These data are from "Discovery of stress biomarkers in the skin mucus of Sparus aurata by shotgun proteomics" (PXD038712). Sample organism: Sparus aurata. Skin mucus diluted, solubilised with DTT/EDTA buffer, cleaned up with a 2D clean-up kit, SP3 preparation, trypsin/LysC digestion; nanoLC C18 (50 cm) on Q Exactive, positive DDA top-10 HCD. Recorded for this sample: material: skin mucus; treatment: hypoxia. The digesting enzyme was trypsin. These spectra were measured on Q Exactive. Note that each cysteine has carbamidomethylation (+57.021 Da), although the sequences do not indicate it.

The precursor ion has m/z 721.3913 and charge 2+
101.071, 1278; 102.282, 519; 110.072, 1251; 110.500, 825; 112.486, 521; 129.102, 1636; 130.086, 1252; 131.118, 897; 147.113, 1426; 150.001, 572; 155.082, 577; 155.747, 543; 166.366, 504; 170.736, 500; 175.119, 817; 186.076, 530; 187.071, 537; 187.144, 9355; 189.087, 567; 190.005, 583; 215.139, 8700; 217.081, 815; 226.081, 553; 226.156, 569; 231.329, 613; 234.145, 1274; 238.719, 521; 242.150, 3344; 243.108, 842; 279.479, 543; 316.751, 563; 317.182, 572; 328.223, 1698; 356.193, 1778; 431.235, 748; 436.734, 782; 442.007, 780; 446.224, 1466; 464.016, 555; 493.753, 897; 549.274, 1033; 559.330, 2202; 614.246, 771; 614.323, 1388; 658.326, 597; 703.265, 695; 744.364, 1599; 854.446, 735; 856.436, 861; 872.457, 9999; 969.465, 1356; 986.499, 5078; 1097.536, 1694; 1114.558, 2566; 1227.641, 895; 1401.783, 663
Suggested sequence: TIIQNPTDQQRK (confidence 99%)
Mods: none
Elemental formula: C60H104N20O21
Monoisotopic mass: 1440.7685 Da
Explained intensity: 73%
Precursor neutral mass: 1440.768 Da
Stretches of unproven order: T1-I2, P6-D8, Q9-R11
Fragment assignments:
101.071, 1278 <imm(Q)>; 102.282, 519 <unassigned>; 110.072, 1251 <unassigned>; 110.500, 825 <unassigned>; 112.486, 521 <unassigned>; 129.102, 1636 <y1-H2O>; 130.086, 1252 <y1-NH3>; 131.118, 897 <unassigned>; 147.113, 1426 <y1>; 150.001, 572 <unassigned>; 155.082, 577 <unassigned>; 155.747, 543 <unassigned>; 166.366, 504 <unassigned>; 170.736, 500 <unassigned>; 175.119, 817 <unassigned>; 186.076, 530 <unassigned>; 187.071, 537 <unassigned>; 187.144, 9355 <a2>; 189.087, 567 <TD-CO internal>; 190.005, 583 <unassigned>; 215.139, 8700 <b2>; 217.081, 815 <TD internal>; 226.081, 553 <unassigned>; 226.156, 569 <unassigned>; 231.329, 613 <unassigned>; 234.145, 1274 <unassigned>; 238.719, 521 <unassigned>; 242.150, 3344 <IQ internal>; 243.108, 842 <QN internal>; 279.479, 543 <unassigned>; 316.751, 563 <unassigned>; 317.182, 572 <unassigned>; 328.223, 1698 <b3>; 356.193, 1778 <IQN internal>; 431.235, 748 <unassigned>; 436.734, 782 <y7^2>; 442.007, 780 <unassigned>; 446.224, 1466 <unassigned>; 464.016, 555 <unassigned>; 493.753, 897 <y8^2>; 549.274, 1033 <y9-NH3^2>; 559.330, 2202 <y4>; 614.246, 771 <unassigned>; 614.323, 1388 <y10^2>; 658.326, 597 <unassigned>; 703.265, 695 <unassigned>; 744.364, 1599 <unassigned>; 854.446, 735 <y7-H2O>; 856.436, 861 <unassigned>; 872.457, 9999 <y7>; 969.465, 1356 <y8-NH3>; 986.499, 5078 <y8>; 1097.536, 1694 <y9-NH3>; 1114.558, 2566 <y9>; 1227.641, 895 <y10>; 1401.783, 663 <unassigned>